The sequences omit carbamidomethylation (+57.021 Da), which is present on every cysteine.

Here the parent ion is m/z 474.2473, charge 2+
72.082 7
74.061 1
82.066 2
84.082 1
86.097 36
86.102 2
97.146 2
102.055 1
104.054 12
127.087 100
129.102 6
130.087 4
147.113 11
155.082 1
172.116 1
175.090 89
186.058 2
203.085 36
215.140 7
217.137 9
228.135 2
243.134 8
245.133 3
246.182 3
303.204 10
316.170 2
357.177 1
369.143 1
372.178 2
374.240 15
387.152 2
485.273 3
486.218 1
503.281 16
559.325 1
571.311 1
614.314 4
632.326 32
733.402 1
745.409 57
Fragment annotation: [(72.082, "imm. V"), (84.082, "imm. K-NH3"), (86.097, "imm. L/I"), (102.055, "imm. E"), (104.054, "imm. M"), (129.102, "y1-H2O"), (130.087, "y1-NH3"), (147.113, "y1"), (175.090, "a2"), (203.085, "b2"), (215.140, "int. LE-CO"), (217.137, "int. ML-CO"), (228.135, "int. AGV"), (243.134, "int. LE"), (245.133, "int. ML"), (246.182, "y2"), (303.204, "y3"), (316.170, "b3"), (357.177, "int. EAGV"), (372.178, "int. LEE"), (374.240, "y4"), (387.152, "int. EEAG"), (485.273, "y5-H2O"), (503.281, "y5"), (614.314, "y6-H2O"), (632.326, "y6"), (745.409, "y7")]
Peptide matches: {"AMLEEAGVK": 0.99}
Modified residues: none; Molecular formula: C40H70N10O14S; Calculated monoisotopic mass: 946.4794 Da; Matched intensity: 76%; Bonds covered: 7 of 8; Species: Paracoccus denitrificans; Residues the ladder does not order: A1-M2

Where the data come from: The sample was obtained from Paracoccus denitrificans PD1222. Mid-exponential cells in minimal medium with succinate or glycolate; SDS lysis with heat and sonication, TCEP reduction, iodoacetamide alkylation, SP3 cleanup, trypsin digestion, C18 desalting; LC-MS/MS on Q Exactive. The sample: strain: PD1222; material: cells; time: mid-exponential phase; extract: SDS lysate, tryptic peptides (SP3). The digest was prepared with trypsin. Recorded on Q Exactive.